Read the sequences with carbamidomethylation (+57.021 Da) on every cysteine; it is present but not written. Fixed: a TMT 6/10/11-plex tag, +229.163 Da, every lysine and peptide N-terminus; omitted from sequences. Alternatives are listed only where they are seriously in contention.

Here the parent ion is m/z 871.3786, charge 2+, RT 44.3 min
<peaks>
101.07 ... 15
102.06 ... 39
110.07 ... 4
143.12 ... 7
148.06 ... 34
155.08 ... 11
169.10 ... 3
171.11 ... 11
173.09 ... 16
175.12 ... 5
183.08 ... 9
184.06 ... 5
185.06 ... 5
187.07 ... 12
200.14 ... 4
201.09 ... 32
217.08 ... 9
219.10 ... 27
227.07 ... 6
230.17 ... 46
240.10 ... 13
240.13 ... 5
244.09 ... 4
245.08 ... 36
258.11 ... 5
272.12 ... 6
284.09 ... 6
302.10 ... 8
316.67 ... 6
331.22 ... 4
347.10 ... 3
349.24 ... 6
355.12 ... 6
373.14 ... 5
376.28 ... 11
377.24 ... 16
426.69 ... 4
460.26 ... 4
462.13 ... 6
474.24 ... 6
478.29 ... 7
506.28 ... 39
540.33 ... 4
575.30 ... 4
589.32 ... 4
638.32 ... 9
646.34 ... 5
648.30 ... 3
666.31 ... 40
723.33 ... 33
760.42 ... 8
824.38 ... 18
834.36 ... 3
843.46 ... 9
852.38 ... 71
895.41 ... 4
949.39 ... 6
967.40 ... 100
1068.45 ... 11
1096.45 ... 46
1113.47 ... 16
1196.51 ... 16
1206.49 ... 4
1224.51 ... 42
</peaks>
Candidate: FECGEDEQVAEAE
How sure: high
Close rivals: n/a
Mods: only the fixed ones | Molecular formula: C69[13C]4H109N16[15N]O30S | Precursor error: +4.3 ppm | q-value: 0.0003 | Source protein: Elongation factor Ts, mitochondrial (Tsfm, Q9CZR8)
Assignments:
148.06: y1
219.10: y2
377.24: b1
506.28: b2
666.31: b3
723.33: b4
852.38: b5
967.40: b6
1096.45: b7
1224.51: b8
201.09: y2-18
648.30: b3-18
834.36: b5-18
949.39: b6-18
1206.49: b8-18
349.24: a1
478.29: a2
638.32: a3
824.38: a5
1068.45: a7
1196.51: a8
143.12: int(VA-28)
171.11: int(VA)
187.07: int(GE)
217.08: int(ED-28)
227.07: int(ED-18)
240.10: int(EQ-18)
245.08: int(ED)
258.11: int(EQ)
272.12: int(AEA)
284.09: int(GED-18)
302.10: int(GED)
347.10: int(ECG)
355.12: int(DEQ-18)
373.14: int(DEQ)
462.13: int(CGED)
101.07: imm Q
102.06: imm E
230.17: intact tag

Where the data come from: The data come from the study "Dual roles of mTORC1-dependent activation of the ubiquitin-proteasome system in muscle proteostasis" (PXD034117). The biological source of the sample is Mus musculus. Proteins were proteolysed with trypsin. The instrument was Q Exactive HF.